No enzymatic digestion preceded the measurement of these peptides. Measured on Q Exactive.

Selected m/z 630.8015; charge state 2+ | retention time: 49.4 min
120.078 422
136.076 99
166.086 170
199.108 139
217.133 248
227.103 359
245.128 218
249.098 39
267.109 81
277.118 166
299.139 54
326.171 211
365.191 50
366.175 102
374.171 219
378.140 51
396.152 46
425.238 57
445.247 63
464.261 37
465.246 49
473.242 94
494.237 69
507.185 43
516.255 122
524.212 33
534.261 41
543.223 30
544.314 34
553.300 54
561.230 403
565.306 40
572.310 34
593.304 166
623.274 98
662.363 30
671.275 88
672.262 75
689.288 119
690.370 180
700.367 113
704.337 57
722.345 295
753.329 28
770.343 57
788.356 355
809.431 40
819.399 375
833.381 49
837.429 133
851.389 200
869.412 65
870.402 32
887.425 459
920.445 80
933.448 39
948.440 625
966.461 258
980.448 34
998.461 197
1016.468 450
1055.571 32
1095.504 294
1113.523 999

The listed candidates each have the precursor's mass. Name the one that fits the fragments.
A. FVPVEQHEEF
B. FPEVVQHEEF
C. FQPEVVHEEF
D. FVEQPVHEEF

B. Compare the matched b and y ions: 9 for A, 15 for B, 7 for C and 7 for D.

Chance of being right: 0.99
Fragment annotation: {"y1": 166.086, "int(PE-CO)": 199.108, "a2": 217.133, "int(PE)": 227.103, "b2": 245.128, "int(HE-H2O)": 249.098, "int(HE)": 267.109, "y2-H2O": 277.118, "int(PEV)": 326.171, "int(VQH)": 365.191, "b3": 374.171, "int(HEE-H2O)": 378.140, "int(HEE)": 396.152, "int(PEVV)": 425.238, "a4": 445.247, "int(VVQH)": 464.261, "b4": 473.242, "int(VQHE)": 494.237, "int(QHEE)": 524.212, "y4-H2O": 543.223, "a5": 544.314, "int(PEVVQ)": 553.300, "y4": 561.230, "b5": 572.310, "y5-H2O": 671.275, "y5-NH3": 672.262, "y5": 689.288, "b6": 700.367, "y6-H2O": 770.343, "y6": 788.356, "a7": 809.431, "b7": 837.429, "y7-H2O": 869.412, "y7-NH3": 870.402, "y7": 887.425, "b8": 966.461, "y8-H2O": 998.461, "y8": 1016.468, "b9": 1095.504, "y9": 1113.523}